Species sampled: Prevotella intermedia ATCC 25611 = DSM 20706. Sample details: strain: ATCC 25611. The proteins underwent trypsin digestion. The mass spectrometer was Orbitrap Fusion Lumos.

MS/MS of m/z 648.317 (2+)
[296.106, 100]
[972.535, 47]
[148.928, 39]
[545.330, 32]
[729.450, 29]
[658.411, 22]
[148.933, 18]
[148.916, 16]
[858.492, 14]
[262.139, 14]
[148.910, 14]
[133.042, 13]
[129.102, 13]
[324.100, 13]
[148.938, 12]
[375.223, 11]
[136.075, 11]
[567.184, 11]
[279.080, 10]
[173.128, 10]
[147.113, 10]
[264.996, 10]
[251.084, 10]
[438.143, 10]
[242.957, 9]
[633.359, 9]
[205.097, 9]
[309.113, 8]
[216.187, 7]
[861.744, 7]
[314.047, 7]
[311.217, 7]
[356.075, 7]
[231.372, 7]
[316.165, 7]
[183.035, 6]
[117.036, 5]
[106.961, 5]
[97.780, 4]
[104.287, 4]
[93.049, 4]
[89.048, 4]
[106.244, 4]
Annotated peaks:
- y1, 147.113
- y2, 262.139
- y3, 375.223
- y5, 545.330
- y6, 658.411
- y7, 729.450
- y8, 858.492
- y9, 972.535
- b2, 324.100
- b3, 438.143
- b4, 567.184
- y1-H2O, 129.102
- a1, 133.042
- a2, 296.106
- Y immonium, 136.075
Assignment: C[Carbamidomethyl]YNEALGLLDK (99%)
Modifications: carbamidomethylation on C1 | Backbone bonds with an ion: 8 of 10 | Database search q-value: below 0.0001 | Stretches of unproven order: C1-Y2, G7-L8